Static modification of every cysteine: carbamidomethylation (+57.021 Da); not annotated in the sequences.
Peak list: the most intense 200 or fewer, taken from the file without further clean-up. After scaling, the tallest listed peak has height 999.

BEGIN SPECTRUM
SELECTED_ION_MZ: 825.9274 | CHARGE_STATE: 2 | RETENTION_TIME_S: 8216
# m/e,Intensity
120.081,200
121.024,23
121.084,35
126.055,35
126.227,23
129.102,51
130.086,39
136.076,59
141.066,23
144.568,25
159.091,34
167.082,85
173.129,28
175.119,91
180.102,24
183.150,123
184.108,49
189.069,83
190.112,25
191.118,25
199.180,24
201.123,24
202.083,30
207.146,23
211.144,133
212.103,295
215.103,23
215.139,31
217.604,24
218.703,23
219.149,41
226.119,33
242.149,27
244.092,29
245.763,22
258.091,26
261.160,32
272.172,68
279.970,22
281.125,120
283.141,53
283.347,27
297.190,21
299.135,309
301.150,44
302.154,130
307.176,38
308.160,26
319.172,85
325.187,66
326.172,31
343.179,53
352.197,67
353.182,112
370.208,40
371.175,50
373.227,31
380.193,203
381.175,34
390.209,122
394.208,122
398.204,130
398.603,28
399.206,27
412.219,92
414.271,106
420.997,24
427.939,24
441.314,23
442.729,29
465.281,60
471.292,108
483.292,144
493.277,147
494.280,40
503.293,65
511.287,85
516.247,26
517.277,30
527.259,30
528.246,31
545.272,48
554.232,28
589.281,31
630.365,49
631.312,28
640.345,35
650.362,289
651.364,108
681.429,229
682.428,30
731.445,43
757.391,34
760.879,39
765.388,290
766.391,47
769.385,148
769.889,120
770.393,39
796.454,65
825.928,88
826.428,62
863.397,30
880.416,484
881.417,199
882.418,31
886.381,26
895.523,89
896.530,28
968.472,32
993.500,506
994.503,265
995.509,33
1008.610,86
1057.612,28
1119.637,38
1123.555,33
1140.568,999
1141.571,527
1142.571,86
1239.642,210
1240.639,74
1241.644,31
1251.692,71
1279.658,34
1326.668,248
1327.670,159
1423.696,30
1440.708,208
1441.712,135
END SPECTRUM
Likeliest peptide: IPNSVFLDDFLASGR
Confidence: 99%
Modifications: none; Calculated mass: 1649.8413 Da; Precursor mass error: -0.7 ppm; Share of listed intensity explained: 71%; Backbone bonds with an ion: 13 of 14; Taxon: Dicentrarchus labrax; Neutral mass: 1649.840 Da; Stretches of unproven order: S13-G14
Annotated peaks: imm(F) (120.081), imm(F) 13C (121.084), y1 (175.119), a2 (183.150), internal-PN-CO (184.108), internal-NS (202.083), b2 (211.144), internal-PN (212.103), internal-FL (261.160), internal-PNS-H2O (281.125), internal-NSV-H2O (283.141), a3 (297.190), internal-PNS (299.135), internal-NSV (301.150), b3-H2O (307.176), b3-NH3 (308.160), y3 (319.172), b3 (325.187), y4 (390.209), b4-H2O (394.208), internal-PNSV (398.204), internal-PNSV 13C (399.206), b4 (412.219), a5 (483.292), b5-H2O (493.277), b5-H2O 13C (494.280), y5 (503.293), b5 (511.287), internal-PNSVF (545.272), b6-H2O (640.345), y6 (650.362), y6 13C (651.364), y14-NH3²⁺ (760.879), y7 (765.388), y7 13C (766.391), y14²⁺ (769.385), y14²⁺ 13C (769.889), y14²⁺ 13C2 (770.393), p²⁺ (825.928), p²⁺ 13C (826.428), y8-NH3 (863.397), y8 (880.416), y8 13C (881.417), y8 13C2 (882.418), y9 (993.500), y9 13C (994.503), y9 13C2 (995.509), y10 (1140.568), y10 13C (1141.571), y10 13C2 (1142.571), y11 (1239.642), y11 13C (1240.639), y11 13C2 (1241.644), y12 (1326.668), y12 13C (1327.670), y13-NH3 (1423.696), y13 (1440.708), y13 13C (1441.712)

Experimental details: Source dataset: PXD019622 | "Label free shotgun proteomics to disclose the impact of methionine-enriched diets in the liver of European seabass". Organism of origin: Dicentrarchus labrax. The proteins underwent trypsin digestion. The measurements were made on Q Exactive.